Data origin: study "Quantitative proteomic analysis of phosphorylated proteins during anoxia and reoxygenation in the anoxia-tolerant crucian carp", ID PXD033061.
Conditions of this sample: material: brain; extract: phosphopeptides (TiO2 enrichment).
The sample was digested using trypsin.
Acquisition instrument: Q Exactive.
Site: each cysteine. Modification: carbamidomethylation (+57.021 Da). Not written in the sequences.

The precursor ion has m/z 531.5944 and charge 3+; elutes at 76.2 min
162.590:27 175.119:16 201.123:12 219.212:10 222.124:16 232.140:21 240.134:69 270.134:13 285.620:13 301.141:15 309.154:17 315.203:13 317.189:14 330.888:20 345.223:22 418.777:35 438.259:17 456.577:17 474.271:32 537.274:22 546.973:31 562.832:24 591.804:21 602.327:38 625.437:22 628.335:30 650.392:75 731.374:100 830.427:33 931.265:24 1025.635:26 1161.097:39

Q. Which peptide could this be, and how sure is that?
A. {"[-17.0265]-QKS[+79.9663]LDKVEQELGR": "very high, 99%"}

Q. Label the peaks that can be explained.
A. 175.12 -> y1, 222.12 -> b2-H2O, 232.14 -> y2, 240.13 -> b2, 309.15 -> b3-H3PO4, 345.22 -> y3, 474.27 -> y4, 537.27 -> y9(2+), 602.33 -> y5, 628.34 -> y11-H3PO4(2+), 731.37 -> y6, 830.43 -> y7

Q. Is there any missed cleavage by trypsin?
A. 2 left uncut: after K2 and K6.